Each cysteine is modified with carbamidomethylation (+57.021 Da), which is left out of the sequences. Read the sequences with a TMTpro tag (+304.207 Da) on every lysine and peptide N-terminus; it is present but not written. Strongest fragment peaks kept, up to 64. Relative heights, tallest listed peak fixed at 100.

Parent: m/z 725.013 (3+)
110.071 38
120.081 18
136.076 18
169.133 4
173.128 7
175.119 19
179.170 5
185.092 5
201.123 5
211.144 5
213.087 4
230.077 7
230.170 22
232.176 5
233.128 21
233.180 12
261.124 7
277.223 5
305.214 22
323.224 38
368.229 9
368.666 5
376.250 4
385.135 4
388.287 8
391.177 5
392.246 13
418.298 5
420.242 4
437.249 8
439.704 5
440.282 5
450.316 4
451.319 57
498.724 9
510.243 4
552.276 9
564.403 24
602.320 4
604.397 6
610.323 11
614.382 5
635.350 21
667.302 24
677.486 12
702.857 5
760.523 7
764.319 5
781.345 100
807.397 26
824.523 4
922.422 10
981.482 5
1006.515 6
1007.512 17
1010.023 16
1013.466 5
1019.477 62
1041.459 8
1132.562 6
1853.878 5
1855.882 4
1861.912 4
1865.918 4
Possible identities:
#1 SCDNPYIPN(+0.98)GDYSPLR	0.99
Modifications: deamidation on N9
Intensity explained: 44%
Source protein: Complement factor H (CFH, P08603)
Position in protein: 266-281
Order taken from the database: P5-Y6, G10-D11, Y12-L15
Explained peaks:
110.071 38 unassigned
120.081 18 unassigned
136.076 18 imm. Y
169.133 4 unassigned
173.128 7 unassigned
175.119 19 y1
179.170 5 unassigned
185.092 5 unassigned
201.123 5 unassigned
211.144 5 unassigned
213.087 4 unassigned
230.077 7 unassigned
230.170 22 unassigned
232.176 5 unassigned
233.128 21 unassigned
233.180 12 unassigned
261.124 7 unassigned
277.223 5 unassigned
305.214 22 cleaved tag
323.224 38 unassigned
368.229 9 y3-NH3
368.666 5 unassigned
376.250 4 unassigned
385.135 4 internal PN(+0.98)GD
388.287 8 unassigned
391.177 5 unassigned
392.246 13 b1
418.298 5 unassigned
420.242 4 unassigned
437.249 8 unassigned
439.704 5 unassigned
440.282 5 unassigned
450.316 4 unassigned
451.319 57 unassigned
498.724 9 unassigned
510.243 4 y9++
552.276 9 b2
564.403 24 unassigned
602.320 4 unassigned
604.397 6 unassigned
610.323 11 unassigned
614.382 5 unassigned
635.350 21 y5
667.302 24 b3
677.486 12 unassigned
702.857 5 unassigned
760.523 7 unassigned
764.319 5 b4-NH3
781.345 100 b4
807.397 26 y7
824.523 4 unassigned
922.422 10 y8
981.482 5 unassigned
1006.515 6 unassigned
1007.512 17 unassigned
1010.023 16 unassigned
1013.466 5 a6
1019.477 62 y9
1041.459 8 b6
1132.562 6 y10
1853.878 5 unassigned
1855.882 4 unassigned
1861.912 4 unassigned
1865.918 4 unassigned

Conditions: The sample under study is from Homo sapiens. The digesting enzyme was trypsin. The spectra come from Orbitrap Exploris 480, and fragmentation was by HCD.